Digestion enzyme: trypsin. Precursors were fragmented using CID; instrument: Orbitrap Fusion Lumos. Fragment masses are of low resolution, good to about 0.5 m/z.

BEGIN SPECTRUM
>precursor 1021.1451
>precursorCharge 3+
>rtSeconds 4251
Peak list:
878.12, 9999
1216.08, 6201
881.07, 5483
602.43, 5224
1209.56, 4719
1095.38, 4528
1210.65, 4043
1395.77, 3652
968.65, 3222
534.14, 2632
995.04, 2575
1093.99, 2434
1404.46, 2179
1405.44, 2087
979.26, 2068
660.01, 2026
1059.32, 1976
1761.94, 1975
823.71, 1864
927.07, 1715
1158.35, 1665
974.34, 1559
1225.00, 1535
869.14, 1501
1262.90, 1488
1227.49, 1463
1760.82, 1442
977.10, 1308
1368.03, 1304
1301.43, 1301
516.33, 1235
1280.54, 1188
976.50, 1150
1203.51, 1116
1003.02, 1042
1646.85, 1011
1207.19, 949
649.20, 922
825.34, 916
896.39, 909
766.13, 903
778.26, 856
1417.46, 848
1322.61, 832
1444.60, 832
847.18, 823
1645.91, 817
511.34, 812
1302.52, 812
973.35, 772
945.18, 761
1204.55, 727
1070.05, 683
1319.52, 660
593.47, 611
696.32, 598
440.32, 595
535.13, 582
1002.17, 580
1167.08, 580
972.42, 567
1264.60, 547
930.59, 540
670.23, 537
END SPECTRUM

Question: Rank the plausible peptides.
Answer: [TMT6plex]-PLAGQEAVVDLHADDSRIS[Phospho]EDETER
Probability correct: 85%
Other possibilities: [TMT6plex]-PLAGQEAVVDLHADDS[Phospho]RISEDETER (prob. 10%)
The site of the modification is ambiguous.

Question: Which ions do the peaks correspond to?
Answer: 440.32 -> b2+ | 511.34 -> b3+ | 516.33 -> y4-H2O+ | 534.14 -> y4+ | 535.13 -> y4+ isotope | 602.43 -> y10-H3PO4++ | 649.20 -> y5+ | 660.01 -> y11-H3PO4++ | 696.32 -> b5+ | 766.13 -> b13++ or y12++ | 778.26 -> y6+ | 823.71 -> b14++ | 825.34 -> b6+ | 878.12 -> y15-H3PO4++ | 881.07 -> b15++ | 896.39 -> b7+ | 927.07 -> y15++ | 930.59 -> b24-H3PO4+++ | 945.18 -> y7+ | 1003.02 -> b17++ | 1059.32 -> b18++ | 1070.05 -> y19-H3PO4++ | 1093.99 -> b19-H3PO4++ | 1158.35 -> b20-H3PO4++ | 1203.51 -> y10-H3PO4+ | 1204.55 -> y10-H3PO4+ isotope | 1207.19 -> b20++ | 1209.56 -> b10+ | 1210.65 -> b10+ isotope | 1216.08 -> b21-H3PO4++ | 1262.90 -> y23-H3PO4++ | 1264.60 -> b21++ | 1280.54 -> b22-H3PO4++ | 1301.43 -> y10+ | 1302.52 -> y10+ isotope | 1319.52 -> y24-H3PO4++ | 1322.61 -> b11+ | 1368.03 -> y24++ | 1444.60 -> b24++ | 1645.91 -> b14+ | 1646.85 -> b14+ isotope | 1760.82 -> b15+

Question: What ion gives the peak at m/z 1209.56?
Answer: That's b10+ at m/z 1209.56, in other words the first 10 residues (PLAGQEAVVD), charge 1+.

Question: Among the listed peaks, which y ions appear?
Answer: y4, y5, y6, y7, y10, y15 and y24.